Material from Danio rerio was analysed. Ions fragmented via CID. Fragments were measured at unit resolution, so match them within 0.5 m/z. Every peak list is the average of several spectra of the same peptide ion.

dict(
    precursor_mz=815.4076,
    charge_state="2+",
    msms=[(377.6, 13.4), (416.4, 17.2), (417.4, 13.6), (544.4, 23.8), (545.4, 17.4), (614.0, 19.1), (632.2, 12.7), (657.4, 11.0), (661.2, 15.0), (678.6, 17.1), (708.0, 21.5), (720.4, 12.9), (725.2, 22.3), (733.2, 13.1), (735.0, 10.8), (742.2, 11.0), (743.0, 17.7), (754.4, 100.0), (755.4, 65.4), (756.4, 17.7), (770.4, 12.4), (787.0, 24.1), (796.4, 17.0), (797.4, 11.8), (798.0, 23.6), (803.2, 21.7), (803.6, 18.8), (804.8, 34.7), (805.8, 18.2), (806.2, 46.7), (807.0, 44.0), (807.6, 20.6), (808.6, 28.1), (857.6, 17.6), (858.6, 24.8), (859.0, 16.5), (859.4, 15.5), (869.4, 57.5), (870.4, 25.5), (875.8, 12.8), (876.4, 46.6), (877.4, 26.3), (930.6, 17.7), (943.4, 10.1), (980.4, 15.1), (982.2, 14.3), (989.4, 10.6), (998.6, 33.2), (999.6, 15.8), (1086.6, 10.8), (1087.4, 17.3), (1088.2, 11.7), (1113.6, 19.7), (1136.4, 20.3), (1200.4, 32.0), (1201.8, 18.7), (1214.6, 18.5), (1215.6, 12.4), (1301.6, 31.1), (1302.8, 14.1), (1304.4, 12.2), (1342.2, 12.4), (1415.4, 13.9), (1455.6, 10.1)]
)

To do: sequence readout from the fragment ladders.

The precursor appears at m/z 815.4076 with charge 2+; its neutral mass is 1628.801 Da.

y ions, from the C-terminus, starting at water plus a proton (19.018):
y? 416.4: +397.4 = a gap (residues unknown)
y? 544.4: +128.0 = K/Q
y? 657.4: +113.0 = L/I
y? 754.4: +97.0 = P
y? 869.4: +115.0 = D
y? 998.6: +129.2 = E
y? 1113.6: +115.0 = D
y? 1200.4: +86.8 = S
y? 1301.6: +101.2 = T
Last y ion to MH+: 328.2 = a gap (residues unknown)

b-ion ladder, read starting at the N-terminus, from a single proton (1.007):
b? 632.2: +631.2 = a gap (residues unknown)
b? 876.4: +244.2 = a gap that fits D + E, or F + P, or L/I + M, or M(+15.99) + P (order open)
b? 1086.6: +210.2 = a gap that fits L/I + P (order open)
b? 1214.6: +128.0 = K/Q
b? 1455.6: +241.0 = a gap that fits K/Q + L/I (order open)
From the final b ion to the whole peptide (MH+ minus water): 156.2 = R

What the steps support is [328.2]TSDEDPL(K/Q)[241.0]R; they leave the rest open. Leu and Ile weigh the same, so both are written L.

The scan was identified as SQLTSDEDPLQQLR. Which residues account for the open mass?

328.2: SQL, 328.175 by calculation
241.0: QL, 241.143 by calculation
The peptide's calculated mass is 1628.801 Da.

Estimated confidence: very strong, 99%
Identified fragments: 416.4 = y3 | 544.4 = y4 | 657.4 = y5 | 754.4 = y6 | 869.4 = y7 | 998.6 = y8 | 1113.6 = y9 | 1200.4 = y10 | 1301.6 = y11 | 708.0 = y12 2+ | 632.2 = b6 | 876.4 = b8 | 1086.6 = b10 | 1214.6 = b11 | 1455.6 = b13 | 806.2 = precursor-H2O 2+ | 870.4 = y7 M+1 | 877.4 = b8 M+1 | 999.6 = y8 M+1 | 1215.6 = b11 M+1